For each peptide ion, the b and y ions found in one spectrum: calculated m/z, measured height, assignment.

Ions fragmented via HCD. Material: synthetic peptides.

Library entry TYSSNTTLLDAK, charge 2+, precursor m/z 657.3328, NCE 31
147.113,8 y1+
218.150,24 y2+
265.118,50 b2+
333.177,21 y3+
352.150,9 b3+
446.261,22 y4+
559.345,14 y5+
660.393,18 y6+
761.440,16 y7+
868.405,1 b8+
875.483,15 y8+
962.515,26 y9+
1049.547,100 y10+
1212.611,2 y11+

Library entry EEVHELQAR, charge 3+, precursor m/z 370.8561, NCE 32
175.119,60 y1+
246.156,94 y2+
374.215,83 y3+
377.204,96 y6++
426.738,9 y7++
487.299,56 y4+
616.341,100 y5+
753.400,17 y6+

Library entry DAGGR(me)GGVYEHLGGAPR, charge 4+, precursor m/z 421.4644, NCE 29
175.119,4 y1+
187.071,16 b2+
272.172,3 y2+
285.672,1 y6++
343.209,1 y3+
354.201,21 y7++
400.230,10 y4+
418.722,3 y8++
457.252,100 y5+
480.588,8 y14+++
499.595,94 y15+++
500.254,28 y9++
523.274,11 y16+++
549.788,3 y10++
570.336,52 y6+
578.299,2 y11++
606.810,2 y12++
707.395,9 y7+
836.437,2 y8+

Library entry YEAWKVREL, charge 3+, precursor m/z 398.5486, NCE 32
132.102,5 y1+
293.113,12 b2+
322.708,10 y5++
364.150,3 b3+
415.748,16 y6++
417.246,31 y3+
451.266,12 y7++
515.788,10 y8++
516.314,97 y4+
644.409,100 y5+
830.488,24 y6+
901.525,4 y7+

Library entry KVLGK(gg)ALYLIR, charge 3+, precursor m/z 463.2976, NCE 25
175.119,7 y1+
201.147,1 y3++
228.171,6 b2+
282.679,7 y4++
288.203,11 y2+
320.711,7 b5++
339.221,4 y5++
341.255,11 b3+
356.229,7 b6++
398.276,2 b4+
401.287,37 y3+
412.771,10 b7++
494.303,4 b8++
495.808,4 y7++
524.319,7 y8++
564.350,100 y4+
580.861,6 y9++
640.414,9 b5+
677.434,30 y5+
711.451,16 b6+
748.472,19 y6+
824.535,8 b7+
987.599,2 b8+

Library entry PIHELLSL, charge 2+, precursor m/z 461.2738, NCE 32
110.071,19 H immonium
132.102,78 y1+
211.144,3 b2+
219.134,98 y2+
239.126,5 b4++
295.668,17 b5++
348.203,23 b3+
352.211,4 b6++
395.727,10 b7++
477.246,79 b4+
590.330,100 b5+
703.414,25 b6+
790.446,15 b7+

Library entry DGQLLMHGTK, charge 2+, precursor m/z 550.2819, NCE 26
147.113,8 y1+
173.056,12 b2+
248.160,7 y2+
301.114,70 b3+
305.182,19 y3+
400.228,3 y7++
414.198,22 b4+
442.241,28 y4+
464.258,14 y8++
492.768,54 y9++
527.282,13 b5+
573.281,59 y5+
658.323,3 b6+
686.365,100 y6+
795.382,8 b7+
799.449,80 y7+
953.451,10 b9+

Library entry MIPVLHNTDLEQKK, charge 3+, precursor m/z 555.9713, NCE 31
147.113,4 y1+
245.132,12 b2+
275.208,4 y2+
323.200,2 y5++
403.266,2 y3+
488.259,1 y8++
532.309,2 y4+
556.788,11 y9++
613.330,19 y10++
645.393,5 y5+
662.865,8 y11++
711.391,100 y12++
760.420,3 y6+
767.933,2 y13++
861.468,3 y7+
975.511,7 y8+
1112.569,5 y9+
1225.654,3 y10+

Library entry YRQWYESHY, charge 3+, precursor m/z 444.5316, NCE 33
182.081,29 y1+
317.658,6 b4++
319.140,100 y2+
320.172,69 b2+
406.172,54 y3+
448.230,83 b3+
535.215,69 y4+
584.762,9 y8++
634.310,63 b4+
698.278,34 y5+
797.373,9 b5+

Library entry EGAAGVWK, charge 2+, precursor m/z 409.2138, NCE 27
147.113,21 y1+
187.071,4 b2+
258.108,3 b3+
280.663,8 y5++
333.192,59 y2+
432.261,11 y3+
489.282,100 y4+
560.319,49 y5+
631.356,14 y6+
688.378,9 y7+

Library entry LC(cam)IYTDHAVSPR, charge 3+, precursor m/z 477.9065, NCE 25
272.172,1 y2+
274.122,29 b2+
333.688,4 y6++
359.204,6 y3+
387.206,3 b3+
391.201,2 y7++
441.725,10 y8++
452.205,2 b7++
458.272,6 y4+
487.724,1 b8++
523.257,43 y9++
529.309,7 y5+
579.799,100 y10++
651.317,4 b5+
659.814,48 y11++
666.368,3 y6+
781.395,2 y7+
882.443,5 y8+
1045.506,3 y9+

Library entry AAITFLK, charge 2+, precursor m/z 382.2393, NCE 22
143.081,34 b2+
147.113,4 y1+
256.166,4 b3+
260.197,6 y2+
311.202,18 y5++
346.721,3 y6++
357.213,1 b4+
407.265,11 y3+
508.313,55 y4+
621.397,100 y5+
692.434,28 y6+

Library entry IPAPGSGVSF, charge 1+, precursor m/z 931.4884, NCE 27
211.144,4 b2+
282.181,2 b3+
379.234,2 b4+
436.255,2 b5+
523.287,4 b6+
580.309,4 b7+
650.314,100 y7+
679.377,21 b8+
721.352,13 y8+
766.409,7 b9+
818.404,20 y9+

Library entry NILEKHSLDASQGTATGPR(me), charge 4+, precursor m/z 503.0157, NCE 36
143.597,1 y2++
172.108,8 y3++
189.135,14 y1+
222.632,2 y4++
228.134,37 b2+
286.187,18 y2+
341.218,9 b3+
343.209,56 y3+
411.727,2 b7++
444.257,100 y4+
465.241,2 b13+++
515.294,65 y5+
525.783,10 b9++
561.301,8 b10++
604.817,9 b11++
616.341,12 y6+
668.846,3 b12++
673.363,16 y7+
697.357,6 b13++
783.400,7 b15++
1121.595,2 b10+
1208.627,2 b11+